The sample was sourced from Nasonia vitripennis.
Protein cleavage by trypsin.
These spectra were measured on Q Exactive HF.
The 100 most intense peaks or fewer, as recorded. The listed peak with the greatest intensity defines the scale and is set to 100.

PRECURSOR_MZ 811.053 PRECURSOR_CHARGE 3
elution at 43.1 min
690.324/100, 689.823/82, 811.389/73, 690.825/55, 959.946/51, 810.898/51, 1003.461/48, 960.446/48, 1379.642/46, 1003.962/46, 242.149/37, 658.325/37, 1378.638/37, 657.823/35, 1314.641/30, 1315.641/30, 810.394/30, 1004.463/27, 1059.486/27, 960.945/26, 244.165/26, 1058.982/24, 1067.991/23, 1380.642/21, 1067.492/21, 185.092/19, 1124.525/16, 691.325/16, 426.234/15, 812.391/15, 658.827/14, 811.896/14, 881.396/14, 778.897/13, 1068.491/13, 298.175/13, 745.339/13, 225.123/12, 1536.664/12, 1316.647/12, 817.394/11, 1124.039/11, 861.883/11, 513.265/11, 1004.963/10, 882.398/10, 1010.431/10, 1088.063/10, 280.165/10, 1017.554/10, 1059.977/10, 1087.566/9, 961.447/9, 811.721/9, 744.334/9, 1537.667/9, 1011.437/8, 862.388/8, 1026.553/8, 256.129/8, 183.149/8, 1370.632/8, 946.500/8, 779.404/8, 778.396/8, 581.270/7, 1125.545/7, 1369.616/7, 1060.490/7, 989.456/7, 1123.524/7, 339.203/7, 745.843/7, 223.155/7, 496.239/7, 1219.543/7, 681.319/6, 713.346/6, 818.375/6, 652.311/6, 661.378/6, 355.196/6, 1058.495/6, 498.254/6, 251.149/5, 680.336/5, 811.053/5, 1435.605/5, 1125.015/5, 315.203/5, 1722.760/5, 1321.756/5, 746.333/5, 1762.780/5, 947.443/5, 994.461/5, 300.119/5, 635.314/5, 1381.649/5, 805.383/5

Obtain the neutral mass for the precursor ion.
M = (m/z − 1.00728) × 3 = 2430.137 Da.

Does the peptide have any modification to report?
No modification to report.

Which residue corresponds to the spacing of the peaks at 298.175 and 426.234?
Measured gap 128.059 versus residue mass 128.059: a match to glutamine (Q).

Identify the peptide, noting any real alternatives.
SPIQSPVSVTSETEEESRDEPK (0.99)

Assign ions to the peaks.
244.17: y2, 989.46: y8, 1219.54: y10, 1435.61: y12, 1536.66: y13, 818.38: y14++, 1722.76: y15, 861.88: y15++, 959.95: y17++, 1003.46: y18++, 1067.49: y19++, 1124.04: y20++, 185.09: b2, 298.18: b3, 426.23: b4, 513.27: b5, 355.20: y3-H2O, 994.46: y18-H2O++, 1058.50: y19-H2O++, 1058.98: y19-NH3++, 280.17: b3-H2O, 496.24: b5-NH3, 805.38: p-NH3+++, 811.05: p+++, 862.39: y15++ isotope, 960.45: y17++ isotope, 960.95: y17++ 2nd isotope, 961.45: y17++ 3rd isotope, 1003.96: y18++ isotope, 1004.46: y18++ 2nd isotope, 1004.96: y18++ 3rd isotope, 1059.49: y19-NH3++ isotope, 1067.99: y19++ isotope, 1068.49: y19++ 2nd isotope, 1537.67: y13 isotope
Likely co-fragmented peptide: LQPSALEHYATSM(ox)R (2+), giving 242.15: b2, 339.20: b3, 581.27: y5, 744.33: y6, 881.40: y7, 1010.43: y8, 1123.52: y9, 1378.64: y12